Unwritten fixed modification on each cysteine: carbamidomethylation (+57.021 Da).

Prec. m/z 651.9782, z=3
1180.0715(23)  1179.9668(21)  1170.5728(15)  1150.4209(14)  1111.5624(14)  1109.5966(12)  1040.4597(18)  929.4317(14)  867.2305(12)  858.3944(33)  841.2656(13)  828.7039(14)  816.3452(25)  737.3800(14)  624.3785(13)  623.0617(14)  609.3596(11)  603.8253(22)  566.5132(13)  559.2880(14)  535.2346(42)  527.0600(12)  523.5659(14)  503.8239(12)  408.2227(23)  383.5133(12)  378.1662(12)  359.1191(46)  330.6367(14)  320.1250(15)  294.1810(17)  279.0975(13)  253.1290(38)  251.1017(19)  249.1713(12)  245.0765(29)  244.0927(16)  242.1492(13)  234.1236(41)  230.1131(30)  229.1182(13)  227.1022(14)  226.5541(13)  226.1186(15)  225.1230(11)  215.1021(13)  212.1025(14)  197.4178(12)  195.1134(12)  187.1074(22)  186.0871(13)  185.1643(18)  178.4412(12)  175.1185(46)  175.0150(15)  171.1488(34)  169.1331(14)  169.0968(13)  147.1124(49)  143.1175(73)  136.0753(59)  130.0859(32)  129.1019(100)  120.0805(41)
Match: TQGGASNPALQIGSHPMCK
ID confidence: good, 90%
Not ruled out: nothing close
Modified residues: only the fixed ones
Molecular formula: C80H132N26O27S2
Explained intensity: 24%
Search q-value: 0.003
Protein match: Caspase recruitment domain-containing protein 6 (CARD6, Q9BX69)
Taxon: Homo sapiens
Neutral mass: 1952.913 Da
Fragment assignments: 129.1019 = y1-H2O, 147.1124 = y1, 535.2346 = y4, 130.0859 = y1-NH3, 230.1131 = b2, 816.3452 = y7, 1040.4597 = y9-NH3, 1170.5728 = y10, 212.1025 = b2-H2O, 929.4317 = y8

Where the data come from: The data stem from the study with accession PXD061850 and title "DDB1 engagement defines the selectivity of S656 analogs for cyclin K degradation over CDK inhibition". Sample origin: Homo sapiens. The study characterises S656, a molecular glue degrader that drives CRL4-dependent degradation of cyclin K, found in a phenotypic screen of primary acute myeloid leukemia specimens. Whole-proteome mass spectrometry compared OCI-AML5 cells treated for 5 hours with 8 µM S656 or DMSO vehicle in biological triplicate. Recorded for this sample: strain: OCI-AML5; material: cells. The digesting enzyme was trypsin. Fragmentation was carried out by HCD, with Q Exactive HF as the instrument.